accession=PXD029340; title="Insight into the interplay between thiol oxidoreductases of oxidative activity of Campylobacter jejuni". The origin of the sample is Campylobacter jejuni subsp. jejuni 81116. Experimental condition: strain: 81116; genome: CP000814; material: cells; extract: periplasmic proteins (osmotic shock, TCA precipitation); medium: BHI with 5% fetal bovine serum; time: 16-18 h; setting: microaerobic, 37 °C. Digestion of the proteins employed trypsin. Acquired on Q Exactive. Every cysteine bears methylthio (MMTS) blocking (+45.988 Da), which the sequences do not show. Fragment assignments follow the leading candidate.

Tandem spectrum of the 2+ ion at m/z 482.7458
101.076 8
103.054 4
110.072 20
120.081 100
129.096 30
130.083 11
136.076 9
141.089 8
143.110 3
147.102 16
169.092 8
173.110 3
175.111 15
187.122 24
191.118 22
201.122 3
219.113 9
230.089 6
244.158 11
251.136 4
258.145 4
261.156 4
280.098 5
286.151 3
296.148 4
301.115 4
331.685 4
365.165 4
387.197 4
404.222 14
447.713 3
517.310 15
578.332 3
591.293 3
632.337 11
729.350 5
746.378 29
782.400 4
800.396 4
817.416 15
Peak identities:
404.222: y3 +TQR
517.310: y4 +I
632.337: y5 +D
746.378: y6 +N
817.416: y7 +A
219.113: b2 +FA
286.151: y2-NH3
387.197: y3-NH3
729.350: y6-NH3
800.396: y7-NH3
191.118: a2
301.115: internal-AND
120.081: imm. F
Best candidate: FANDITQR, probability 99%
Mods: none; Molecular formula: C41H65N13O14; Theoretical neutral mass: 963.4774 Da; Precursor mass error: -0.4 ppm; Explained intensity: 52%; Backbone bonds with an ion: 5 of 7; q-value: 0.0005